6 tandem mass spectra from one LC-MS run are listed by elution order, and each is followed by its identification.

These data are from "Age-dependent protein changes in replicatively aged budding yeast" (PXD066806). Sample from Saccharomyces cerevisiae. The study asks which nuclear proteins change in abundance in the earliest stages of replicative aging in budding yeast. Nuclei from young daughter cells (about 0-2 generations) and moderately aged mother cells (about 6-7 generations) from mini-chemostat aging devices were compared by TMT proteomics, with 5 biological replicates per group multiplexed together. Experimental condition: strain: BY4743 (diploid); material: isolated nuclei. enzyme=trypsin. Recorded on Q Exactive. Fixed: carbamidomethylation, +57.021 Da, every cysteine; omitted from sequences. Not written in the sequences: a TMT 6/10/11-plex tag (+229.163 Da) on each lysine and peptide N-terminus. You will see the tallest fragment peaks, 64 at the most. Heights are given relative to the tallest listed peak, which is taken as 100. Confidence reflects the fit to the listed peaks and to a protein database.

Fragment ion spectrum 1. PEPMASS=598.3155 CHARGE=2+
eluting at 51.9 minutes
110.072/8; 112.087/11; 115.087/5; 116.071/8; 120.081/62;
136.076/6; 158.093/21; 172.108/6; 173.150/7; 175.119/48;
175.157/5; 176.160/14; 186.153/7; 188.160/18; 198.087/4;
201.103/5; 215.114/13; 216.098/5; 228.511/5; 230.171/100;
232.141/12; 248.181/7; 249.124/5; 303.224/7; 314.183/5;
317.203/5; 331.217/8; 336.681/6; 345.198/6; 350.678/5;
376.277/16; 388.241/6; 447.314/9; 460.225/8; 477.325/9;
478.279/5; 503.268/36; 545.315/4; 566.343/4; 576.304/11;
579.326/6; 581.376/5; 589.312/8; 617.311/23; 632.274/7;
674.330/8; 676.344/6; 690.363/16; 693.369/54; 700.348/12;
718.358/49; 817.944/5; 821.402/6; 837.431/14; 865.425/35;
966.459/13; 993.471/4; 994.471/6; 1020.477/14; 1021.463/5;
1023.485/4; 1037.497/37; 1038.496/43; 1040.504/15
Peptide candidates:
- TGDNTFVGR, 0.99
Precursor error: -2.6 ppm; Cleavages seen: 8 of 8
Ion assignments:
175.119: y1
232.141: y2
478.279: y4
579.326: y5
693.369: y6
331.217: b1
388.241: b2
503.268: b3
617.311: b4
718.358: b5
865.425: b6
158.093: y1-NH3
215.114: y2-NH3
314.183: y3-NH3
676.344: y6-NH3
700.348: b5-H2O
303.224: a1
690.363: a5
837.431: a6
589.312: p-H2O++
198.087: int. NT-H2O
216.098: int. NT
249.124: int. TF
112.087: imm(R-NH3)
120.081: imm(F)
230.171: intact tag

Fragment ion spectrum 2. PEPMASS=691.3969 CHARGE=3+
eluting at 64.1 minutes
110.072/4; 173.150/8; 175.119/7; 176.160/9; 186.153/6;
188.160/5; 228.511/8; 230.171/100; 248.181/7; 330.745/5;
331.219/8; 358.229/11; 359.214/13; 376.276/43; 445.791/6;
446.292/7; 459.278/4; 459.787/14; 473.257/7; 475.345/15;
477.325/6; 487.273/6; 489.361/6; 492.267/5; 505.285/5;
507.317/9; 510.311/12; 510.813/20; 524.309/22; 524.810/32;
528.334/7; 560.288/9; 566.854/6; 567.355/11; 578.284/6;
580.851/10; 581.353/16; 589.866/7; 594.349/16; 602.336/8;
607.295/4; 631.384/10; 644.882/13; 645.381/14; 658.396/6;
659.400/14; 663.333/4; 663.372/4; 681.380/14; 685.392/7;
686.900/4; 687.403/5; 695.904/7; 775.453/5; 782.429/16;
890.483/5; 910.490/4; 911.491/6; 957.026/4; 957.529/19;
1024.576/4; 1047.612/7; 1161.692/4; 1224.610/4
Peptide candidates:
- TKTEELQTSSMK picked at isotope +2, 0.99
Cleavages seen: 9 of 11; Protein match: Import motor subunit, mitochondrial (SSC1, P0CS90); Taxon: Saccharomyces cerevisiae
Ion assignments:
376.276: y1
507.317: y2
594.349: y3
681.380: y4
782.429: y5
910.490: y6
331.219: b1
459.787: b4++
1047.612: b5
524.309: b5++
580.851: b6++
644.882: b7++
663.372: y4-H2O
230.171: intact tag
524.810: b5++ isotope
581.353: b6++ isotope
645.381: b7++ isotope
911.491: y6 isotope

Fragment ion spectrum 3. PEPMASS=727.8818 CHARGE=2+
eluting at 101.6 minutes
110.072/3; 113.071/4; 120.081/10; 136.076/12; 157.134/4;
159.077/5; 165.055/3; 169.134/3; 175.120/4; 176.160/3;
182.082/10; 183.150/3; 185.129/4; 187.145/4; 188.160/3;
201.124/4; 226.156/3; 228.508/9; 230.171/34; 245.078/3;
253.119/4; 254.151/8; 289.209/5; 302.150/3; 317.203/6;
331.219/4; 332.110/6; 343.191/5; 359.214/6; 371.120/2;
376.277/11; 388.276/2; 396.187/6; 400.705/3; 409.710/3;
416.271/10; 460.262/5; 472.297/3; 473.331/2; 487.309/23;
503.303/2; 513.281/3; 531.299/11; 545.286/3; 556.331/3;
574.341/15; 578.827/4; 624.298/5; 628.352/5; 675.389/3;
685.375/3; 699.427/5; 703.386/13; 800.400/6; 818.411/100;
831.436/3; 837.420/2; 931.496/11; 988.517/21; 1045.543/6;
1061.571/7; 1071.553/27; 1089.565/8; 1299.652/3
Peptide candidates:
- SVASEDLGTIAY, 0.99
Precursor error: -0.9 ppm; Cleavages seen: 11 of 11; Protein match: ATP-dependent 6-phosphofructokinase subunit alpha (PFK1, P16861); Taxon: Saccharomyces cerevisiae
Ion assignments:
182.082: y1
253.119: y2
317.203: b1
416.271: b2
487.309: b3
574.341: b4
703.386: b5
818.411: b6
931.496: b7
988.517: b8
1089.565: b9
556.331: b4-H2O
685.375: b5-H2O
800.400: b6-H2O
1071.553: b9-H2O
289.209: a1
388.276: a2
675.389: a5
1061.571: a9
157.134: int. IA-CO
159.077: int. AS
185.129: int. IA
245.078: int. ED
332.110: int. SED
136.076: imm(Y)
230.171: intact tag

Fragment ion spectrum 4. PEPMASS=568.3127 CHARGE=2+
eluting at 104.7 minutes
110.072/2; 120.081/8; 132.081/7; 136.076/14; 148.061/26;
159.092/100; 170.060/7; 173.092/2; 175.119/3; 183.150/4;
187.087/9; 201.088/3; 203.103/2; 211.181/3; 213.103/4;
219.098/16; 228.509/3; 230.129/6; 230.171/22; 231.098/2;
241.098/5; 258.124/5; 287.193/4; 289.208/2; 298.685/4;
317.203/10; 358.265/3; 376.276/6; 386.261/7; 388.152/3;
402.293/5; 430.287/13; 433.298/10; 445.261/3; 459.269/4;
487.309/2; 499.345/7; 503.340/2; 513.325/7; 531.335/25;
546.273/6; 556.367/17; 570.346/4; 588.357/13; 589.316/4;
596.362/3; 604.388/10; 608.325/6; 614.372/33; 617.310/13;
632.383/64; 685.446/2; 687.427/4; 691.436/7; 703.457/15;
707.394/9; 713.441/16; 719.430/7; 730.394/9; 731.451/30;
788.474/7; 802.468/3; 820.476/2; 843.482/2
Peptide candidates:
- SLTTVWAE, 0.99
Precursor error: -1.3 ppm; Cleavages seen: 7 of 7; Protein match: Large ribosomal subunit protein uL3 (RPL3, P14126); Taxon: Saccharomyces cerevisiae
Ion assignments:
148.061: y1
219.098: y2
317.203: b1
430.287: b2
531.335: b3
632.383: b4
731.451: b5
201.088: y2-H2O
513.325: b3-H2O
614.372: b4-H2O
713.441: b5-H2O
289.208: a1
402.293: a2
503.340: a3
604.388: a4
703.457: a5
203.103: int. TT
230.129: int. WA-CO
258.124: int. WA
159.092: imm(W)
230.171: intact tag

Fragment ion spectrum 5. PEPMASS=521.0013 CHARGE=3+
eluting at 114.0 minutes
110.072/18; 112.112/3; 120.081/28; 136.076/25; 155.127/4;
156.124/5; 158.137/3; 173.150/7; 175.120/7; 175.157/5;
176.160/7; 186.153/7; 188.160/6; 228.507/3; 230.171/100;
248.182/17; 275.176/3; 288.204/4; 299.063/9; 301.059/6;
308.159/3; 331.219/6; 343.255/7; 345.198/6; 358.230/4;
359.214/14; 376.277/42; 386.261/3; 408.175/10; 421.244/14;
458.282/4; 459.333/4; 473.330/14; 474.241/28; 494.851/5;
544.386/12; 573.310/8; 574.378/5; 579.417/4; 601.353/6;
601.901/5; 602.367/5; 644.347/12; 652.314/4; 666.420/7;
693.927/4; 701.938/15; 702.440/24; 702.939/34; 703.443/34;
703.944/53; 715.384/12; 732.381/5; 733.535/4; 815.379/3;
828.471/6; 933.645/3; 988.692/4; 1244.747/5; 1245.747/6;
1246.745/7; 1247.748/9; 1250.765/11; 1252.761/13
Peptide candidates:
- EDVAALKK, 0.99
Precursor error: -2.2 ppm; Cleavages seen: 7 of 7; Protein match: Large ribosomal subunit protein eL6A (RPL6A, Q02326); Taxon: Saccharomyces cerevisiae
Ion assignments:
376.277: y1
733.535: y2
459.333: y4++
988.692: y5
494.851: y5++
544.386: y6++
601.901: y7++
359.214: b1
474.241: b2
573.310: b3
644.347: b4
715.384: b5
828.471: b6
331.219: a1
230.171: intact tag

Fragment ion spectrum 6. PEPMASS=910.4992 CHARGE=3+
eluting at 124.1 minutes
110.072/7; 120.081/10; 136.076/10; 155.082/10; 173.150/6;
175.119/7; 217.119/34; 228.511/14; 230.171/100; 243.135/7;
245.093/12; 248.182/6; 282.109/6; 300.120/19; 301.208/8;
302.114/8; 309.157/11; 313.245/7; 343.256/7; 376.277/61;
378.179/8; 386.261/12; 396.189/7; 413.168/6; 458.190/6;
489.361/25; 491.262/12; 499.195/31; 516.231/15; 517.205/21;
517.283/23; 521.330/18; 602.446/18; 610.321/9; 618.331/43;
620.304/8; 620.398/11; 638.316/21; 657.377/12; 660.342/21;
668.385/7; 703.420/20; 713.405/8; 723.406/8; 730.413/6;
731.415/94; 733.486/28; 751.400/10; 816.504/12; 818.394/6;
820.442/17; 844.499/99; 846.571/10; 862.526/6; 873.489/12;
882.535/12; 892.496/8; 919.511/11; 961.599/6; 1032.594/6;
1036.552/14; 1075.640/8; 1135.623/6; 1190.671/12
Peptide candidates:
- ATDTLIPGPGSLELVYKPSDPT, 0.90
Precursor error: -6.7 ppm; Cleavages seen: 10 of 21; Protein match: Isocitrate dehydrogenase [NADP], mitochondrial (IDP1, P21954); Taxon: Saccharomyces cerevisiae
Ion assignments:
217.119: y2
516.231: y5
873.489: y6
1036.552: y7
1135.623: y8
301.208: b1
517.283: b3
618.331: b4
731.415: b5
844.499: b6
713.405: b5-H2O
703.420: a5
816.504: a6
282.109: int. PSD-H2O
300.120: int. PSD
309.157: int. PGPG
396.189: int. PGPGS
620.398: int. VYK
657.377: int. KPSD
733.486: int. LVYK
136.076: imm(Y)
230.171: intact tag